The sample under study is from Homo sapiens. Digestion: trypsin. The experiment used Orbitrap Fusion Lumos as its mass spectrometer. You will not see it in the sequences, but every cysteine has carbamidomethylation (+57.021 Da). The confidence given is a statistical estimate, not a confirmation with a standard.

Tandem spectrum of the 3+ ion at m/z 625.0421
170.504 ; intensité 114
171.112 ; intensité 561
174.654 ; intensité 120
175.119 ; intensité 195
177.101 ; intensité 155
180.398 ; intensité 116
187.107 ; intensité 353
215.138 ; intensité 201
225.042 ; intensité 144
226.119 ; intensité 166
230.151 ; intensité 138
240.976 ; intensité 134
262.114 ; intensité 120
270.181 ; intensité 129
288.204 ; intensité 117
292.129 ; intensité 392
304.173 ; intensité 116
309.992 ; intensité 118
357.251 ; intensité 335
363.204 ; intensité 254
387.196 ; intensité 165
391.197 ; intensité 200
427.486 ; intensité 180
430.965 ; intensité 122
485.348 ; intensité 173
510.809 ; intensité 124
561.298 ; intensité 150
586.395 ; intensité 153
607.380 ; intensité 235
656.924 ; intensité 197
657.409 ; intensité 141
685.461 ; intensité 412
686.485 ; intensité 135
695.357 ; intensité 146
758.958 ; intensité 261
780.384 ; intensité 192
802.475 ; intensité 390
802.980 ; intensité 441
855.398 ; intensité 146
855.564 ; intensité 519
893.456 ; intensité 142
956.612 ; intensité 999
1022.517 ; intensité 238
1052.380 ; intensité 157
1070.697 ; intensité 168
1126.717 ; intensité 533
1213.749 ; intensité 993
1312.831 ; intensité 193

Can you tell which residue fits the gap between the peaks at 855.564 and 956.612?
Measured gap 101.048 versus residue mass 101.048: a match to threonine (T).

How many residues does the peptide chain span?
It contains 19 residues.

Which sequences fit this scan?
- GLVSGFVSGITGIVTKPIK [0.99]

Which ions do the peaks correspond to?
171.112 b2
187.107 internal VS
215.138 internal IT
230.151 internal TK
270.181 b3
292.129 internal SGF
357.251 y3
391.197 internal VSGF
485.348 y4
561.298 b6
586.395 y5
607.380 y12²⁺
685.461 y6
758.958 y15²⁺
802.475 y16²⁺
802.980 y16²⁺ M+1
855.564 y8
956.612 y9
1126.717 y11
1213.749 y12
1312.831 y13

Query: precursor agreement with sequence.
The error is -2.1 ppm, given a calculated m/z of 625.0434.

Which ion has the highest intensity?
m/z 956.612 is due to y9, that is, the last 9 residues (TGIVTKPIK), charge 1+.

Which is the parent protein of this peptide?
Intermembrane lipid transfer protein VPS13A (VPS13A, Q96RL7), residues 2966 to 2984.

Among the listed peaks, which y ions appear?
y3, y4, y5, y6, y8, y9, y11, y12, y13, y15 and y16.